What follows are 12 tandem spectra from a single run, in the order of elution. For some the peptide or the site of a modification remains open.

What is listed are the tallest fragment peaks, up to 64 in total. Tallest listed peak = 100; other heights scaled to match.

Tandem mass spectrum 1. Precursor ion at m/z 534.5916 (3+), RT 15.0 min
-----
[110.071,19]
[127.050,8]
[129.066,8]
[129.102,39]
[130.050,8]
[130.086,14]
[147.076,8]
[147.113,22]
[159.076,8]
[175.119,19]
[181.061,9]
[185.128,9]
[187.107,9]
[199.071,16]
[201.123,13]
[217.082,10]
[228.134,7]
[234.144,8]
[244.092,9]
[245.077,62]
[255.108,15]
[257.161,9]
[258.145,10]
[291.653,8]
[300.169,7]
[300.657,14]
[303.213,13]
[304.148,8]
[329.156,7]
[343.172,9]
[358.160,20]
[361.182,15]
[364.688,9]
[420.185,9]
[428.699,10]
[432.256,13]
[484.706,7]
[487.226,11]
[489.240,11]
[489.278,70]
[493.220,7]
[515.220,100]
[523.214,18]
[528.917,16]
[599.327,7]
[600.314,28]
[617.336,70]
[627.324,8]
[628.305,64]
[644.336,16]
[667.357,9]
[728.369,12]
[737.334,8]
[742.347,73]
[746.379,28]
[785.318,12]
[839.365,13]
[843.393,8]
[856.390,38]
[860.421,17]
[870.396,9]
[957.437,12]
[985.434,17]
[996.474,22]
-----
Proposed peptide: [Carbamidomethyl]-DRGELNNEQGERK
Reliability: moderate
Could also be: DRGE[Carbamidomethyl]LNNEQGERK (very low)
Positional isomers that this scan does not fully resolve.
Peak identities under the best match: {"y1 +K": 147.113, "y2 +R": 303.213, "y3 +E": 432.256, "y4 +G": 489.278, "y5 +Q": 617.336, "y6 +E": 746.379, "y7 +N": 860.421, "b2 +[Carbamidomethyl]-DR": 329.156, "b4 +GE": 515.220, "b5 +L": 628.305, "b6 +N": 742.347, "b7 +N": 856.390, "b7^2+": 428.699, "b8 +E": 985.434, "b8^2+": 493.220, "y1-18": 129.102, "y1-17": 130.086, "y5-18": 599.327, "y5-17": 600.314, "y5-18^2+": 300.169, "y5-17^2+": 300.657, "y6-18": 728.369, "y6-18^2+": 364.688, "y7-17": 843.393, "y8-17": 957.437, "b7-17": 839.365, "b7-17^2+": 420.185, "b8-17^2+": 484.706, "a4": 487.226, "precursor-17^3+": 528.917, "internal LN": 228.134, "internal NE": 244.092, "internal RGE": 343.172}

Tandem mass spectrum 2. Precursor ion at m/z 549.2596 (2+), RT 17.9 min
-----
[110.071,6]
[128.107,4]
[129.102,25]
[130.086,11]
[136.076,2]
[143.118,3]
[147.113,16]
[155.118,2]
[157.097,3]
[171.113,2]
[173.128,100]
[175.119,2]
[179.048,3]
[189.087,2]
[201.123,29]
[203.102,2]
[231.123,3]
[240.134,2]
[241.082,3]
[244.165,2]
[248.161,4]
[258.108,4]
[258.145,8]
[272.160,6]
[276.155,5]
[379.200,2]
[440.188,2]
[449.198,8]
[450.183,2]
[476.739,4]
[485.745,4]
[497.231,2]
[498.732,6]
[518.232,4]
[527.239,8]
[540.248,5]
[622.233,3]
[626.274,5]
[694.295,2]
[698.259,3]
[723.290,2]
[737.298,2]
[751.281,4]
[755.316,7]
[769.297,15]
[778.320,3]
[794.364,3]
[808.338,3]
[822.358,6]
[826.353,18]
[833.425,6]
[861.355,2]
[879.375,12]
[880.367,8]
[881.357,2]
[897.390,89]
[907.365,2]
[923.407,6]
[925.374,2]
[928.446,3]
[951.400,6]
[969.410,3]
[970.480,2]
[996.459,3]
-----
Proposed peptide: TVAAEEAQEK with a sodium ion in place of a proton (+21.982 Da) (unlocalised)
Reliability: high
Taxon: Bos taurus
Peak identities: {"y1 +K": 147.113, "y2 +E": 276.155, "y5 +E[Cation:Na]AQ": 626.274, "y6 +E": 755.316, "y7 +A": 826.353, "y8 +A": 897.390, "y8^2+": 449.198, "y9 +V": 996.459, "y9^2+": 498.732, "b2 +TV": 201.123, "b3 +A": 272.160, "b7": 694.295, "b8 +Q": 822.358, "b9 +E": 951.400, "y1-18": 129.102, "y1-17": 130.086, "y2-18": 258.145, "y6-18": 737.298, "y7-18": 808.338, "y8-18": 879.375, "y8-17": 880.367, "a2": 173.128, "a3": 244.165, "a8": 794.364, "a9": 923.407, "precursor-18^2+": 540.248, "internal VA-28": 143.118, "internal VA": 171.113, "internal QE": 258.108}

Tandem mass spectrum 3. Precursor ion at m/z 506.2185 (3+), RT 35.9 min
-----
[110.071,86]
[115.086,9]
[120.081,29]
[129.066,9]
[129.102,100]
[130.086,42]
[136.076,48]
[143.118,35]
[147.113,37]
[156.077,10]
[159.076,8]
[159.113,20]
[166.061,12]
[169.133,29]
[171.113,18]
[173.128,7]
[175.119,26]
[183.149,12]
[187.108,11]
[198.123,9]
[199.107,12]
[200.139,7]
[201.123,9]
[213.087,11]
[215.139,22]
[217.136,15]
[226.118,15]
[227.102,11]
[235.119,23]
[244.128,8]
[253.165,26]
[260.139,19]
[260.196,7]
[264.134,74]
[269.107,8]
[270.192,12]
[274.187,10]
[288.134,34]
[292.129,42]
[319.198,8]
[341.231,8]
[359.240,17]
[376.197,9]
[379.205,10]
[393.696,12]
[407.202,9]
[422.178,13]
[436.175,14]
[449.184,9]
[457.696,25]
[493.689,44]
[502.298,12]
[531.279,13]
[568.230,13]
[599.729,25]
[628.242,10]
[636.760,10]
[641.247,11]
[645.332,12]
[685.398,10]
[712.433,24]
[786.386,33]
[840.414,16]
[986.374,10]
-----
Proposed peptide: LMHPQPEDPDTAK plus a calcium ion in place of two protons (+37.947 Da), site not determined
Reliability: high
Taxon: Bos taurus
Peak identities: {"y1 +K": 147.113, "y3 +TA": 319.198, "y5 +PD": 531.279, "y10^2+": 568.230, "y11^2+ +H": 636.760, "b7^2+": 436.175, "b8 +D": 986.374, "b8^2+": 493.689, "b10^2+ +PD": 599.729, "y1-18": 129.102, "y1-17": 130.086, "y2-18": 200.139, "y2-17": 201.123, "y11-17^2+": 628.242, "b11-18^2+": 641.247, "a2": 217.136, "immonium H": 110.071}

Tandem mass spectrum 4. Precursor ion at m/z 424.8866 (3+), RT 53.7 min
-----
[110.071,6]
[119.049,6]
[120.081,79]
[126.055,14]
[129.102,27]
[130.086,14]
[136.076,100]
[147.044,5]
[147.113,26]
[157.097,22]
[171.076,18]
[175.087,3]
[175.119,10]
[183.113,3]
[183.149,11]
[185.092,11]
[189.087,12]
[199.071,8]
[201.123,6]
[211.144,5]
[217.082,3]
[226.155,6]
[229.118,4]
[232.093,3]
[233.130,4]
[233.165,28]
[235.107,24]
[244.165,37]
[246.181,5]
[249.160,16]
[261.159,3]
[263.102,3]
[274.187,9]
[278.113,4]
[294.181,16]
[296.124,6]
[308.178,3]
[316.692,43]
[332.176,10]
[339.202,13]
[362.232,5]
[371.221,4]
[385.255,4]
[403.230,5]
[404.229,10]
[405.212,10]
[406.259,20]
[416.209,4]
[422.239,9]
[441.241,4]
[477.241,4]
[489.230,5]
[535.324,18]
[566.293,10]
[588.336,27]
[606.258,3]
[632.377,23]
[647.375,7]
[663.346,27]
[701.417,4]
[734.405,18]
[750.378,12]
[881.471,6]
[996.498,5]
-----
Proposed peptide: YLDFSSK[Carbamidomethyl]EVK
Reliability: low
Could also be: YLDFSSKE[Carbamidomethyl]VK (very low)
Positional isomers that this scan does not fully resolve.
Peak identities under the best match: {"y1 +K": 147.113, "y2 +V": 246.181, "y5 +SK[Carbamidomethyl]E": 647.375, "y6 +S": 734.405, "y7 +F": 881.471, "y7^2+": 441.241, "y8 +D": 996.498, "y1-18": 129.102, "y1-17": 130.086, "a2": 249.160, "internal SSK[Carbamidomethyl]E": 489.230, "immonium F": 120.081, "immonium Y": 136.076}

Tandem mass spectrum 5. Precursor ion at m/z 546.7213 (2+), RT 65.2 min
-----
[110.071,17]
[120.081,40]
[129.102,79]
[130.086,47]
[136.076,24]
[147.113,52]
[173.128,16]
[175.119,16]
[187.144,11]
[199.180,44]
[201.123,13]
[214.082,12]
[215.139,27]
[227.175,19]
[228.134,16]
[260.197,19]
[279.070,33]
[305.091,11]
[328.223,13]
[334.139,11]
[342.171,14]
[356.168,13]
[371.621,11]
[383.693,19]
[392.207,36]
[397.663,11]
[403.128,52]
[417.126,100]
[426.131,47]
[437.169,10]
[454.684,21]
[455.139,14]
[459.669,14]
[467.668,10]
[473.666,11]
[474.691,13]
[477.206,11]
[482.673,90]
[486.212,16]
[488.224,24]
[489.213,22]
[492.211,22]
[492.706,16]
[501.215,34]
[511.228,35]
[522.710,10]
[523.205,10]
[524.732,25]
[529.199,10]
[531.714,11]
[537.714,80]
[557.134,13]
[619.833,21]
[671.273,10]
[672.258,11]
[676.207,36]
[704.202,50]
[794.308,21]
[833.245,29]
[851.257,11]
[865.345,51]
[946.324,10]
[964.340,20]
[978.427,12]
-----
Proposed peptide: SC[Carbamidomethyl]GVDFEIK and a calcium ion in place of two protons (+37.947 Da), position not fixed by the fragments
Reliability: high
Taxon: Bos taurus
Peak identities: {"y1 +K": 147.113, "y2 +I": 260.197, "b3 +SC[Carbamidomethyl]G": 305.091, "b5 +VD[Cation:Ca]": 557.134, "b6 +F": 704.202, "b7 +E": 833.245, "b8 +I": 946.324, "y1-18": 129.102, "y1-17": 130.086, "y5-18": 671.273, "y5-17": 672.258, "a6": 676.207, "precursor-18^2+": 537.714, "immonium F": 120.081}

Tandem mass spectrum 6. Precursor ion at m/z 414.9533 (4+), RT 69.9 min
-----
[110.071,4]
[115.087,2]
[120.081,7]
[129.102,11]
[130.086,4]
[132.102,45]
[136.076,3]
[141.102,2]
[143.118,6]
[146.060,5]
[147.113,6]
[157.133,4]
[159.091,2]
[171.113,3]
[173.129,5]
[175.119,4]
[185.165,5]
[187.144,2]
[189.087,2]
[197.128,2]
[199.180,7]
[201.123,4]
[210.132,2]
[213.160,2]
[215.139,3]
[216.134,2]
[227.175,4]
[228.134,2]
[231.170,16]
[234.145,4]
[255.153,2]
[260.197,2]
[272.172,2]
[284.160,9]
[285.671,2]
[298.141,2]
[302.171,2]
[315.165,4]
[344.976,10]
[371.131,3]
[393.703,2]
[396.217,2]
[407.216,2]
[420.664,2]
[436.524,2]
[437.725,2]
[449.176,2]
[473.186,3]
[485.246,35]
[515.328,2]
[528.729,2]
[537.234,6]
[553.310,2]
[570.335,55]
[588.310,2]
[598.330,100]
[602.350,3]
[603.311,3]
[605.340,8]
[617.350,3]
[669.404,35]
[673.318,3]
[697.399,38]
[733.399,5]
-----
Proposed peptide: unknown

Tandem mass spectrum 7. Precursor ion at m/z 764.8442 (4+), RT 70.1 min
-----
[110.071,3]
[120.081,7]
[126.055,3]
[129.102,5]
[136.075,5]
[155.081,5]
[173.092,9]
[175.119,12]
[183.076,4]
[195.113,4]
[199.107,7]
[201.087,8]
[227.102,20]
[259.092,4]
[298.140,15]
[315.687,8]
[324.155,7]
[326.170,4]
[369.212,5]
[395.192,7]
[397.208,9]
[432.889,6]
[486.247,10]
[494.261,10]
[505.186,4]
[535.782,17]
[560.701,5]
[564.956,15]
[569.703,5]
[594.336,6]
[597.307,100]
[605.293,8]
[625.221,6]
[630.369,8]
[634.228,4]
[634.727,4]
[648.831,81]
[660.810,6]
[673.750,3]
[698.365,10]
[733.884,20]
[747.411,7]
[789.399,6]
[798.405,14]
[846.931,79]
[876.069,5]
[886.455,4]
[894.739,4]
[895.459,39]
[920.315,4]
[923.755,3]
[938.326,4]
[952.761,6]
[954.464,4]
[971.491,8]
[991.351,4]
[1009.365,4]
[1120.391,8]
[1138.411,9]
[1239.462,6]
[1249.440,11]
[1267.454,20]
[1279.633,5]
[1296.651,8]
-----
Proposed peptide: EASSGPEEEAEEPPEAVPEVPEDEAVRR, carrying a sodium ion in place of a proton (+21.982 Da) at an undetermined site
Reliability: high
Taxon: Bos taurus
Peak identities: {"y1 +R": 175.119, "y5": 630.369, "y5^2+": 315.687, "y8 +PED": 971.491, "y8^2+": 486.247, "y9^2+ +V": 535.782, "y11 +PE": 1296.651, "y11^2+": 648.831, "y11^3+": 432.889, "y12^2+ +V": 698.365, "y13^2+ +A": 733.884, "y14^2+ +E": 798.405, "y15^2+ +P": 846.931, "y15^3+": 564.956, "y16^2+ +P": 895.459, "y16^3+": 597.307, "y24^3+": 894.739, "y25^3+ +S": 923.755, "y26^3+ +S": 952.761, "b2 +EA": 201.087, "b9": 938.326, "b10 +A": 1009.365, "b11 +E": 1138.411, "b12 +E": 1267.454, "y8-17": 954.464, "y11-17": 1279.633, "y14-18^2+": 789.399, "y16-18^2+": 886.455, "b2-18": 183.076, "b9-18": 920.315, "b12-18": 1249.440, "a2": 173.092, "a12": 1239.462, "internal GP": 155.081, "internal PP": 195.113, "internal EP-28": 199.107, "internal EP": 227.102, "internal EE": 259.092, "internal PEA": 298.140, "internal EPP": 324.155, "internal VPE": 326.170, "internal PPEA": 395.192, "internal PEAV": 397.208, "internal PPEAV": 494.261}

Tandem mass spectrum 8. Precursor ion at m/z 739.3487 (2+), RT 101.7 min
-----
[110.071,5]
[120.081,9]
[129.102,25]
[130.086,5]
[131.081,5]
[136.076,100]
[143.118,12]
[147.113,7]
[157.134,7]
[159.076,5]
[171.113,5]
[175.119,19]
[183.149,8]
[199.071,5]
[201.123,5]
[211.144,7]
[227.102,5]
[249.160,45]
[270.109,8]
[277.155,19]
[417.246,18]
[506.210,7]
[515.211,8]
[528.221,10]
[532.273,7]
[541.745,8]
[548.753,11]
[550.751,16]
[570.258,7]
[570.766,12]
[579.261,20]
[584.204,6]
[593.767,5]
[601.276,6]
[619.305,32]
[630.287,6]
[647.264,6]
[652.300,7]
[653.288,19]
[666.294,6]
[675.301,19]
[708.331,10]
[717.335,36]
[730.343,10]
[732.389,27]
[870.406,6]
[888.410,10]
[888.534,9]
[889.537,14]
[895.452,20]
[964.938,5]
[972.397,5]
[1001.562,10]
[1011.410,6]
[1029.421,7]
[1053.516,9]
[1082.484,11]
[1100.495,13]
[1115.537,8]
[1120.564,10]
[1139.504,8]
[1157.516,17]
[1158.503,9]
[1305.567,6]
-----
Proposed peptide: YITPDELANLYK with a calcium ion in place of two protons (+37.947 Da) (unlocalised)
Reliability: low
Peak identities: {"y1 +K": 147.113, "y7": 888.410, "y9 +PD": 1100.495, "y9^2+": 550.751, "y10^2+ +T": 601.276, "b2 +YI": 277.155, "y1-18": 129.102, "y1-17": 130.086, "y7-18": 870.406, "y9-18": 1082.484, "y9-18^2+": 541.745, "a2": 249.160, "precursor-18^2+": 730.343, "immonium Y": 136.076}

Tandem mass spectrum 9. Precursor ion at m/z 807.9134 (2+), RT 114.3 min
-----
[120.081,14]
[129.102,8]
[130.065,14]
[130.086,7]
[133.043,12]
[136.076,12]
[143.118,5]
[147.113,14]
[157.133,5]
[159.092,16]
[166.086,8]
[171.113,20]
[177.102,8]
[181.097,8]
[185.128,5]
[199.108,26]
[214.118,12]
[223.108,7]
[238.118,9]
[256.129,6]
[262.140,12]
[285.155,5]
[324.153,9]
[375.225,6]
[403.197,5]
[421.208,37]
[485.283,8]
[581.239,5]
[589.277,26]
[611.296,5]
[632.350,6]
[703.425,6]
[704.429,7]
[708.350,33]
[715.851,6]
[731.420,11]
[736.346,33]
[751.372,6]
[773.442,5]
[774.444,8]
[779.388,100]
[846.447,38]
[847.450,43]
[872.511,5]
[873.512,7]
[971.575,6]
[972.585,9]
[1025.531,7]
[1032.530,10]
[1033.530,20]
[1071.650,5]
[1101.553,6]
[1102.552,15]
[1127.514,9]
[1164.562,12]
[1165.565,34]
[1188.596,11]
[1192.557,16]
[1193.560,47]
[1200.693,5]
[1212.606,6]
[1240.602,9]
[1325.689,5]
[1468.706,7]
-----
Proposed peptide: LANQYLEC[Carbamidomethyl]LILDK, carrying a sodium ion in place of a proton (+21.982 Da) at an undetermined site
Reliability: low
Peak identities: {"y1 +K": 147.113, "y2 +D": 262.140, "y3 +L": 375.225, "y8": 1025.531, "y9 +Y": 1188.596, "y11^2+ +NQ": 715.851, "y12^2+ +A": 751.372, "b2 +LA": 185.128, "b9": 1127.514, "b10 +I": 1240.602, "b12 +LD": 1468.706, "y1-18": 129.102, "y1-17": 130.086, "a2": 157.133, "a10": 1212.606, "immonium C(cam)": 133.043, "immonium Y": 136.076}

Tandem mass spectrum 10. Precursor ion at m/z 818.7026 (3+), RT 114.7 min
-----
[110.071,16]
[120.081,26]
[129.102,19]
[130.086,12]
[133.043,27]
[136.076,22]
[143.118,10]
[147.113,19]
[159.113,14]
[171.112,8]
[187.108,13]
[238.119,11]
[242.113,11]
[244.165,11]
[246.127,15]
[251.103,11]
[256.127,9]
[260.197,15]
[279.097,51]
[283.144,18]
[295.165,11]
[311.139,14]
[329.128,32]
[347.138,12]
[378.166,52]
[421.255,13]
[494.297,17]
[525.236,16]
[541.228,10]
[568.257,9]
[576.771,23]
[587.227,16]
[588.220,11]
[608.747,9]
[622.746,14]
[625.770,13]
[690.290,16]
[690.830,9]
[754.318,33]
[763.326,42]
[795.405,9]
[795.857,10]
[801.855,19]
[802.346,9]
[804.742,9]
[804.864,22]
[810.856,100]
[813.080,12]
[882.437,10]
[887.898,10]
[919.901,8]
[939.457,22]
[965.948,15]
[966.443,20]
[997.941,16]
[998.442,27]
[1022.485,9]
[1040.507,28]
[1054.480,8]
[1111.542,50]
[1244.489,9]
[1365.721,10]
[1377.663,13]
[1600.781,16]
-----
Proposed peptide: VSC[Carbamidomethyl]LGVTDDGM[Oxidation]AVATGSWDSFLK plus a sodium ion in place of a proton (+21.982 Da), site not determined
Reliability: high
Peak identities: {"y1 +K": 147.113, "y2 +L": 260.197, "y4 +SF": 494.297, "y6 +WD": 795.405, "y7 +S": 882.437, "y8 +G": 939.457, "y9 +T": 1040.507, "y10 +A": 1111.542, "y17^2+": 919.901, "y19^2+ +GV": 997.941, "y20^2+ +L": 1054.480, "b2 +VS": 187.108, "b3 +C[Carbamidomethyl]": 347.138, "b12": 1244.489, "y1-18": 129.102, "y1-17": 130.086, "y9-18": 1022.485, "y17-64^2+": 887.898, "y19-64^2+": 965.948, "b3-18": 329.128, "a2": 159.113, "immonium F": 120.081, "immonium C(cam)": 133.043, "y19-64^2+ M+1": 966.443, "y19^2+ M+1": 998.442}

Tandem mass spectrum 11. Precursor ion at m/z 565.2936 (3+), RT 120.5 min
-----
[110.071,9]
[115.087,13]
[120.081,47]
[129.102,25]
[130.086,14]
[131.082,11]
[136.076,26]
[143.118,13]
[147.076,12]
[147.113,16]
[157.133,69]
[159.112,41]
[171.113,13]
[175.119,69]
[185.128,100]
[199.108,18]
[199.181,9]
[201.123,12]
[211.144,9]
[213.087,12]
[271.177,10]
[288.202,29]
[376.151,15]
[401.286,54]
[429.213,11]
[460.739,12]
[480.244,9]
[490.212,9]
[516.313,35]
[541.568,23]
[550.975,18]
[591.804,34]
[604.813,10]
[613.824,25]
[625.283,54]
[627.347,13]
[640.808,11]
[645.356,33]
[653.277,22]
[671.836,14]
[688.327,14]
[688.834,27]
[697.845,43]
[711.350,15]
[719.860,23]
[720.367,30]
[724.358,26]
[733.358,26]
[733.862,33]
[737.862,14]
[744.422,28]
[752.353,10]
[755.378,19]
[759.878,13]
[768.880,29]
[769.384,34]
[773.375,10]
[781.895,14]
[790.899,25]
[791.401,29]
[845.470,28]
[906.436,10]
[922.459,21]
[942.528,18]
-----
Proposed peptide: IAAPDYVPTVEDILR, carrying a sodium ion in place of a proton (+21.982 Da) at an undetermined site
Reliability: high
Peak identities: {"y1 +R": 175.119, "y2 +L": 288.202, "y3 +I": 401.286, "y4 +D": 516.313, "y5 +E": 645.356, "y6 +V": 744.422, "y7 +T": 845.470, "y8 +P": 942.528, "y12^2+": 719.860, "y12^3+": 480.244, "y13^2+ +A": 755.378, "y14^2+ +A": 790.899, "b2 +IA": 185.128, "b7": 752.353, "y2-17": 271.177, "y5-18": 627.347, "y12-17^2+": 711.350, "y14-18^2+": 781.895, "a2": 157.133, "a7": 724.358, "internal PT-28": 171.113, "internal PT": 199.108, "internal TV": 201.123, "immonium Y": 136.076, "y12^2+ M+1": 720.367, "y14^2+ M+1": 791.401}

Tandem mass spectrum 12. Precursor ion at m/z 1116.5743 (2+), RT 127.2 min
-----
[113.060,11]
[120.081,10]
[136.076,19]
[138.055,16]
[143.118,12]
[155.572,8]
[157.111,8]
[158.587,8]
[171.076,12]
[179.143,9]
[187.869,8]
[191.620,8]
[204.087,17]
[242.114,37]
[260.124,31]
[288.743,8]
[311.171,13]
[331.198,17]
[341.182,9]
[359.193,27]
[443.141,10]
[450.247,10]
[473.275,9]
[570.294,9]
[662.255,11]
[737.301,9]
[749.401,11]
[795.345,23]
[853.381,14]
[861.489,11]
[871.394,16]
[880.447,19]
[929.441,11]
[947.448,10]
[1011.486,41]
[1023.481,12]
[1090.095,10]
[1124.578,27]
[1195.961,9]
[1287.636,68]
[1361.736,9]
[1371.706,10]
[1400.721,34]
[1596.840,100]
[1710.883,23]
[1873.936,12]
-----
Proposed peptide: TSAVYNPVIYIMMNK[Carbamidomethyl]QFR
Reliability: moderate
Peak identities: {"y3 +QFR": 450.247, "y5 +NK[Carbamidomethyl]": 749.401, "y6 +M": 880.447, "y7 +M": 1011.486, "y8 +I": 1124.578, "y9 +Y": 1287.636, "y10 +I": 1400.721, "y12 +PV": 1596.840, "y13 +N": 1710.883, "y14 +Y": 1873.936, "b3 +TSA": 260.124, "b4 +V": 359.193, "b2-18": 171.076, "b3-18": 242.114, "b4-18": 341.182, "a4": 331.198, "internal NPV": 311.171, "internal PVIY": 473.275, "immonium F": 120.081, "immonium Y": 136.076}

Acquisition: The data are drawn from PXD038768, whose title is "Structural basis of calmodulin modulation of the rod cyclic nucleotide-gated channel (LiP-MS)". The sample derives from Bos taurus. Sample conditions: material: rod outer segment membranes. The digest was prepared with trypsin. Measured on Orbitrap Exploris 480 (HCD).